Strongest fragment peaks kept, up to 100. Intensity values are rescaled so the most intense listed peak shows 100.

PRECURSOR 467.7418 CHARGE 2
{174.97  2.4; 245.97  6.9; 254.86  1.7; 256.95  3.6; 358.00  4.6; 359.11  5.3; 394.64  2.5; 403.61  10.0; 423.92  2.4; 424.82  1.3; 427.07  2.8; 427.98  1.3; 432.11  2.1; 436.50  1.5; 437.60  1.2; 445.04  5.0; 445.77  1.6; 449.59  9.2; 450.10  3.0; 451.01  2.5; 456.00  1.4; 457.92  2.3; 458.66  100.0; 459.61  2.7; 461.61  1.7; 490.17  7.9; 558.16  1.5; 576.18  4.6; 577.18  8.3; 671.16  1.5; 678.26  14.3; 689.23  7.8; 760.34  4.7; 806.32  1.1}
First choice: MNIVGTSGR
Assignment confidence: likely, 65%
Measured neutral mass: 933.469 Da
Fragment assignments: 174.97 = y1 | 576.18 = y6 | 689.23 = y7 | 245.97 = b2 | 359.11 = b3 | 760.34 = b8 | 558.16 = y6-H2O | 458.66 = prec-H2O(2+)

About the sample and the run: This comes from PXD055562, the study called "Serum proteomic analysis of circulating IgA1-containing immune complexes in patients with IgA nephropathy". This one is from Homo sapiens. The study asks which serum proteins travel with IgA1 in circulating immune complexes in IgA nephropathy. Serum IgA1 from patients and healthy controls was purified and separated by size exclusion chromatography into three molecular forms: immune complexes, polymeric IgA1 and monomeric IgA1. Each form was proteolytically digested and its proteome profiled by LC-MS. The proteins underwent trypsin digestion. The peptides were measured on LTQ Orbitrap Velos. Expect fragment mass errors of up to 0.5 m/z.